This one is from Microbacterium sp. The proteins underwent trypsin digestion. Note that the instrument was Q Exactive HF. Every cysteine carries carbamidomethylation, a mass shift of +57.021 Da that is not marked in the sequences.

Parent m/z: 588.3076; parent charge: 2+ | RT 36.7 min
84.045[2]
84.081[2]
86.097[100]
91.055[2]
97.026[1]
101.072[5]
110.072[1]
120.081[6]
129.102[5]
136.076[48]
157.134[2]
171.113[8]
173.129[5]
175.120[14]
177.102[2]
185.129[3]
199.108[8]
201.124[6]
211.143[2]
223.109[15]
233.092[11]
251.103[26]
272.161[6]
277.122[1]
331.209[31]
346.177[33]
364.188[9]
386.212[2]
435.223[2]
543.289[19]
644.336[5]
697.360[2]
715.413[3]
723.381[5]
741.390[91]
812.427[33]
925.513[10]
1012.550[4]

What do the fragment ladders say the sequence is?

Charge 2+ and m/z 588.3076 put the neutral mass of the precursor at 1174.601 Da.

y series, read from the C-terminus, starting from water plus a proton (19.018):
y1 175.120: +156.102 = R
y 331.209: +156.089 = perhaps R, or G + V (order unknown)
y 543.289: +212.080 = perhaps D + P (order unknown)
y 644.336: +101.047 = T
y 741.390: +97.054 = P
y 812.427: +71.037 = A
y 925.513: +113.086 = L/I
y 1012.550: +87.037 = S
From the final y ion to the full peptide (MH+): 163.06 = Y

b series | from N-terminus | start H+ (1.007):
b2 251.103: +250.096 = perhaps S + Y (order unknown)
b3 364.188: +113.085 = L/I
b4 435.223: +71.035 = A

Putting the steps together: YSLAPT{212.080}{156.089}R. This is not a full sequence. Leu and Ile weigh the same, so both are written L.

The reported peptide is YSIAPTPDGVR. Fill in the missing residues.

212.080 Da is PD, whose residues add up to 212.080.
156.089 Da is GV, whose residues add up to 156.090.
Its calculated mass is 1174.598 Da, and the precursor gives 1174.601.

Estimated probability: 0.99
Peaks accounted for: 86.10: immonium L/I, 136.08: immonium Y, 157.13: internal IA-CO, 171.11: internal PT-CO, 173.13: internal SI-CO, 175.12: y1, 185.13: internal IA, 199.11: internal PT, 201.12: internal SI, 223.11: a2, 233.09: b2-H2O, 251.10: b2, 272.16: internal SIA, 331.21: y3, 346.18: b3-H2O, 364.19: b3, 435.22: b4, 543.29: y5, 644.34: y6, 723.38: y7-H2O, 741.39: y7, 812.43: y8, 925.51: y9, 1012.55: y10